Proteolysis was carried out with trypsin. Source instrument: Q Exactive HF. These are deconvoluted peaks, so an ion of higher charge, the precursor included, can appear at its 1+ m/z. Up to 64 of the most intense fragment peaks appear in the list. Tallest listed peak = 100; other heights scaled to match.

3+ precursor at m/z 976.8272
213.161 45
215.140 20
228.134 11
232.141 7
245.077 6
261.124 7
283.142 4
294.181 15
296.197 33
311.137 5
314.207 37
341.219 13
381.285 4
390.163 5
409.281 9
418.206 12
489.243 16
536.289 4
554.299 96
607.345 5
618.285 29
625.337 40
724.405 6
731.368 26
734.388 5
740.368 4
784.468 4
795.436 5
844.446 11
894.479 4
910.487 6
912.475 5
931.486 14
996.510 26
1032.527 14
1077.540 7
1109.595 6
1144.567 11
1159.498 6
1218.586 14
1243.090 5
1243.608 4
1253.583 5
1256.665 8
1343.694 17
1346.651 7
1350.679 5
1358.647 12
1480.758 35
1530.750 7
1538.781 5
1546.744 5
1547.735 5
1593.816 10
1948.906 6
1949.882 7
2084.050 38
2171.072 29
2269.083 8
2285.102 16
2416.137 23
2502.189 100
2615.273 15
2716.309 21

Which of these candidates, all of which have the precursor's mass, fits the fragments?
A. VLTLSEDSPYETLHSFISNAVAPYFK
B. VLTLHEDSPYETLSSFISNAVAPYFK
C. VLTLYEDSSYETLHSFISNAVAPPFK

Selected: A, VLTLSEDSPYETLHSFISNAVAPYFK. Matching b and y ions: 20 for A, 15 for B and 7 for C.

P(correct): 0.99
Matched peaks:
213.161  b2
215.140  internal LT
245.077  internal ED
261.124  internal PY
283.142  internal YF-28
294.181  y2
296.197  b3-18
311.137  internal YF
314.207  b3
390.163  internal PYE
409.281  b4-18
536.289  y4-18
554.299  y4
625.337  y5
724.405  y6
740.368  b7-18
795.436  y7
912.475  y16^2
996.510  y9
1077.540  y19-17^2
1109.595  y10
1243.090  y22-17^2
1256.665  y11
1343.694  y12
1358.647  y24^2
1480.758  y13
1593.816  y14
2084.050  y18
2171.072  y19
2269.083  y20-17
2502.189  y22
2615.273  y23
2716.309  y24